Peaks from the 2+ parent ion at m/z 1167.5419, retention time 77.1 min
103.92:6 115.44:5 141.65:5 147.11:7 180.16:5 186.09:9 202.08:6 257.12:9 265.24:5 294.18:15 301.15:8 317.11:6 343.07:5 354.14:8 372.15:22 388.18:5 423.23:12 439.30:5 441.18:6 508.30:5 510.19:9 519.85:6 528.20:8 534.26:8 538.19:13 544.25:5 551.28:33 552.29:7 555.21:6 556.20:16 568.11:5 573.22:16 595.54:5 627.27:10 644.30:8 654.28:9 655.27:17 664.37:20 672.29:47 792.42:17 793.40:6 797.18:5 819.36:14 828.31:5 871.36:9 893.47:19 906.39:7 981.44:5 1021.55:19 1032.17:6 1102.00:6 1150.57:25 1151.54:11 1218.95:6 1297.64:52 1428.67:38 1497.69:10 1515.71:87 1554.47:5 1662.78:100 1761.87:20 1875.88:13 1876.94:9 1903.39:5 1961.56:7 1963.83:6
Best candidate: AGGAN[+0.9840]SNVFSMFEQTQIQEFK
Match confidence: almost certain
Mods: deamidation on N5
Molecular formula: C102H152N26O35S
Calculated mass: 2333.0634 Da
Matched intensity: 77%
Backbone bonds with an ion: 18 of 20
Protein: Myosin regulatory light chain 2, ventricular/cardiac muscle isoform (MYL2, P10916)
Location: 10-30
Protein's organism: Homo sapiens
Neutral mass: 2333.069 Da
Peak identities:
1662.78  y13
1515.71  y12
1297.64  y10
672.29  b8
1428.67  y11
551.28  y4
1150.57  y9
372.15  b5
1761.87  y14
664.37  y5
893.47  y7
1021.55  y8
655.27  b8-NH3
792.42  y6
556.20  b7-NH3
573.22  b7
294.18  y2
819.36  b9
1875.88  y15
423.23  y3
1497.69  y12-H2O
654.28  b8-H2O
257.12  b4
186.09  b3
301.15  int. SNV
644.30  a8
354.14  b5-H2O
534.26  y4-NH3
906.39  b10
147.11  y1
441.18  b6-H2O
317.11  int. N[+0.9840]SN
555.21  b7-H2O
202.08  int. SN

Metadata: Source species: Homo sapiens. Digested with trypsin. MS/MS fragmentation: HCD.